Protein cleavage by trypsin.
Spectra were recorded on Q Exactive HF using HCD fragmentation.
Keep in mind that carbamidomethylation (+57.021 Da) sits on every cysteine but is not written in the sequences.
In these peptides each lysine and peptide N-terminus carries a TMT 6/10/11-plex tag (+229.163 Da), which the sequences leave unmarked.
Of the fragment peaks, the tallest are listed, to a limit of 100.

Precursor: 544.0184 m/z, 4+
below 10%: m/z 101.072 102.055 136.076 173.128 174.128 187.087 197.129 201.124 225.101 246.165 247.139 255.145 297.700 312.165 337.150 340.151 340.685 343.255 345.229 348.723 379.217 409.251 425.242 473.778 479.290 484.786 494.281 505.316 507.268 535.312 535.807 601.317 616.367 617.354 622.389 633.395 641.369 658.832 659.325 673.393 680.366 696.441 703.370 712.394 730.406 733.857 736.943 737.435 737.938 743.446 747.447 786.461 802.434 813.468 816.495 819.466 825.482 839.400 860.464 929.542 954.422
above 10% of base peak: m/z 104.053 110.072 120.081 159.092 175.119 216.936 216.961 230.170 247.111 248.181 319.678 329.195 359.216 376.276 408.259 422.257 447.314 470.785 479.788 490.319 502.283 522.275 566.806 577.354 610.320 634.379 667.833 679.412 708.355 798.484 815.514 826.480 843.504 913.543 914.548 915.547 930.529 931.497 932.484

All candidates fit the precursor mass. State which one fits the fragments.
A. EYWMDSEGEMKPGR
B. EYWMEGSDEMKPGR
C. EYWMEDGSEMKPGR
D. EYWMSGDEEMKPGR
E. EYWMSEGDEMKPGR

A, EYWMDSEGEMKPGR.

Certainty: confident, 99%
Marked peaks: 230.17 = whole tag, 522.28 = b2, 667.83 = y10++, 502.28 = y7++, 708.36 = b3, 610.32 = y9++, 104.05 = Imm-M, 159.09 = Imm-W, 175.12 = y1, 359.22 = b1, 329.20 = y3, 566.81 = y8++, 136.08 = Imm-Y, 409.25 = y5++, 494.28 = a2, 680.37 = a3, 102.06 = Imm-E, 658.83 = y10-H2O++, 659.33 = y10-NH3++, 312.17 = y3-NH3, 954.42 = b5, 601.32 = y9-H2O++, 473.78 = y6++, 839.40 = b4